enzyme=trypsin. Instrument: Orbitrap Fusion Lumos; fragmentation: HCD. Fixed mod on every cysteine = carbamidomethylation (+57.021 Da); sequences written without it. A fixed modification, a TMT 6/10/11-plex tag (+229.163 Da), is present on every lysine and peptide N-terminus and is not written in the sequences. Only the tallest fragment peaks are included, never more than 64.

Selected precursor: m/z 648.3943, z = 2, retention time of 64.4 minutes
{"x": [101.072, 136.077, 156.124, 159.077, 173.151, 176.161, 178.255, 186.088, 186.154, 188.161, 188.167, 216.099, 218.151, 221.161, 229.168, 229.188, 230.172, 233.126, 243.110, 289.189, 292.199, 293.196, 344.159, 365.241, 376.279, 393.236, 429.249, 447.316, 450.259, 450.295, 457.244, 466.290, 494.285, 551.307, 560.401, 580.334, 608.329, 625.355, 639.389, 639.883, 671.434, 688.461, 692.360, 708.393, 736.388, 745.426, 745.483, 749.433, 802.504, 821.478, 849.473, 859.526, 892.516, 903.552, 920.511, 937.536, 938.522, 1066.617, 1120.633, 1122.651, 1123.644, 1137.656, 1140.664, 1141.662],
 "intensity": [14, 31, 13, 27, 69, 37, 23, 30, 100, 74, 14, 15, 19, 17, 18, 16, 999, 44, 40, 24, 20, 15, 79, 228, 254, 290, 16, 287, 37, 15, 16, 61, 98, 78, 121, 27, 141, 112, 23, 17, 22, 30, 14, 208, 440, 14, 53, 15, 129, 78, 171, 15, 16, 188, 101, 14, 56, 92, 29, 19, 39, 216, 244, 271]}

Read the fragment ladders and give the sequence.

The precursor ion (m/z 648.3943, charge 2+) has a neutral mass of 1294.774 Da.

Series: y; read from: C-terminus; start: water plus a proton (19.018):
y1 376.279: +357.261 = K(+229.16)
y2 447.316: +71.037 = A
y3 560.401: +113.085 = L/I
y4 688.461: +128.060 = Q
y5 745.483: +57.022 = G
y6 802.504: +57.021 = G
y7 903.552: +101.048 = T
Going from the last y ion to the whole peptide (MH+): 392.23 = Y with the terminal +229.16

b ions in order from the N-terminus, measured from a proton (1.007):
b1 393.236: +392.229 = Y with the terminal +229.16
b2 494.285: +101.049 = T
b3 551.307: +57.022 = G
b4 608.329: +57.022 = G
b5 736.388: +128.059 = Q
b6 849.473: +113.085 = L/I
b7 920.511: +71.038 = A
Last b -> MH+ - H2O (whole peptide): 357.26 = K(+229.16)

The peptide YTGGQIAK is the match, with a theoretical mass of 1294.765 Da. Caveat: nothing in these steps tells L from I.

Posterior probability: 0.99
What each peak is:
376.279: y1
447.316: y2
560.401: y3
688.461: y4
745.483: y5
802.504: y6
903.552: y7
393.236: b1
494.285: b2
551.307: b3
608.329: b4
736.388: b5
849.473: b6
920.511: b7
671.434: y4-NH3
365.241: a1
466.290: a2
580.334: a4
708.393: a5
821.478: a6
892.516: a7
639.389: precursor-H2O++
639.883: precursor-NH3++
159.077: int TG
186.088: int GQ
216.099: int TGG
243.110: int GGQ
344.159: int TGGQ
101.072: Q immonium
136.077: Y immonium
230.172: tag ion